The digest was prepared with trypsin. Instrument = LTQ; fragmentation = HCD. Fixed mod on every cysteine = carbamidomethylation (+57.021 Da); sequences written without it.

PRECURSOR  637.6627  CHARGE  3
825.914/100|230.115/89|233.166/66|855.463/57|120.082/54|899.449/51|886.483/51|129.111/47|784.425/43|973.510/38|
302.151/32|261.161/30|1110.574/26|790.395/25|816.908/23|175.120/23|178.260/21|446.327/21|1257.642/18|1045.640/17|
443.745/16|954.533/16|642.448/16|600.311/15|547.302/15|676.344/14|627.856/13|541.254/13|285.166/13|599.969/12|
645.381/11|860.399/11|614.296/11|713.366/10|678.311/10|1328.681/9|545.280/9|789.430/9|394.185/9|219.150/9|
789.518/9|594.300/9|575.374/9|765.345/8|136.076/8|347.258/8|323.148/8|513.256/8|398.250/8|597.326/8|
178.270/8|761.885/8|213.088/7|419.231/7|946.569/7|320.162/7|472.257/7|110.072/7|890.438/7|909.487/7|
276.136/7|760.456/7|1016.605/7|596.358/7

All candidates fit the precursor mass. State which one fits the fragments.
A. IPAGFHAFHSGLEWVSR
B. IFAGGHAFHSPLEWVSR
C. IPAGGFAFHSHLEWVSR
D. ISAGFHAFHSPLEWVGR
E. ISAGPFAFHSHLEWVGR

The answer is B.

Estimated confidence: confident, 99%
Identified fragments:
mz,ion
110.072,imm. H
120.082,imm. F
175.120,y(1)
233.166,a(2)
261.161,b(2)
276.136,FAG internal
323.148,AGGH internal
443.745,y(7)^2+
513.256,b(10)^2+
547.302,y(4)
599.969,y(16)^3+
676.344,y(5)
761.885,y(13)^2+
789.430,y(6)
790.395,y(14)^2+
816.908,y(15)-H2O^2+
825.914,y(15)^2+
886.483,y(7)
890.438,y(16)-H2O^2+
899.449,y(16)^2+
973.510,y(8)
1110.574,y(9)
1257.642,y(10)
1328.681,y(11)